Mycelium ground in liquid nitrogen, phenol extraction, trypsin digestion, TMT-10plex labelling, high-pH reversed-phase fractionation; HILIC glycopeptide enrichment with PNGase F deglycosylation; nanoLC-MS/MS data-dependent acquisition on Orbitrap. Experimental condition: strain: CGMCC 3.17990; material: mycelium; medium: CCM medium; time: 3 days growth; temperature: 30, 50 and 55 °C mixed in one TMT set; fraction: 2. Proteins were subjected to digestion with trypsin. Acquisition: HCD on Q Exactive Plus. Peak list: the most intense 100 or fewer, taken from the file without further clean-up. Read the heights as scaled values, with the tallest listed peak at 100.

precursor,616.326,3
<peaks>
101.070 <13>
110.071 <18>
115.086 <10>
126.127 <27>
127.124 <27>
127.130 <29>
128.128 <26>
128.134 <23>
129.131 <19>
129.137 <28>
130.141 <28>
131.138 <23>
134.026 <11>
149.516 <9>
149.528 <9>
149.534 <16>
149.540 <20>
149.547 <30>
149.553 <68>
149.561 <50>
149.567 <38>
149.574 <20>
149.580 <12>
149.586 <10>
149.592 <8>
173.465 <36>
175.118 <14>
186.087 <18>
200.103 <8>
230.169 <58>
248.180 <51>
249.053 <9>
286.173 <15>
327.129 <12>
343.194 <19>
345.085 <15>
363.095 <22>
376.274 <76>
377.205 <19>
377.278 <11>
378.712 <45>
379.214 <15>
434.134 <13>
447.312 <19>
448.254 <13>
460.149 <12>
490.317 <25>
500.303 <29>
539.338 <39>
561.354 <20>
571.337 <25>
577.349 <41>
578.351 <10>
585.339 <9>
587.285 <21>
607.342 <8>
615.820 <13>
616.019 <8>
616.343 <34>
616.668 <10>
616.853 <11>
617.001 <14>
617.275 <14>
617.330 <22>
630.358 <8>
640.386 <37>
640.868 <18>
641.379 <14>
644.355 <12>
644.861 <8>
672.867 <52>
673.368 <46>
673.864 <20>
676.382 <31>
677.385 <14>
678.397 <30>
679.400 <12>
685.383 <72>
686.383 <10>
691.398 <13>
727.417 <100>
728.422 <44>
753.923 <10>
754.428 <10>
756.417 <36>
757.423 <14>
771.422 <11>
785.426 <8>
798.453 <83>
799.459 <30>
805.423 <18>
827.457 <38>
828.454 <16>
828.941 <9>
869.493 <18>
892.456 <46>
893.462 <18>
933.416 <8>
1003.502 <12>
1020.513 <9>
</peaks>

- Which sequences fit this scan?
  (+229.16)-QAAANAAQSEDNAK(+229.16) [0.99]

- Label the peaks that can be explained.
  376.274 y1+, 685.383 b5+, 230.169 tag ion, 892.456 y6+, 728.422 a6+, 827.457 b7+, 756.417 b6+, 676.382 y4+, 799.459 a7+, 500.303 b3+, 127.130 reporter, 130.141 reporter, 129.137 reporter, 127.124 reporter, 126.127 reporter, 128.128 reporter, 571.337 b4+, 131.138 reporter, 128.134 reporter, 561.354 y3+, 129.131 reporter, 447.312 y2+, 805.423 y5+, 893.462 y6+ M+1, 828.454 b7+ M+1, 677.385 y4+ M+1, 757.423 b6+ M+1, 101.070 imm(Q), 377.278 y1+ M+1, 686.383 b5+ M+1, 1020.513 y7+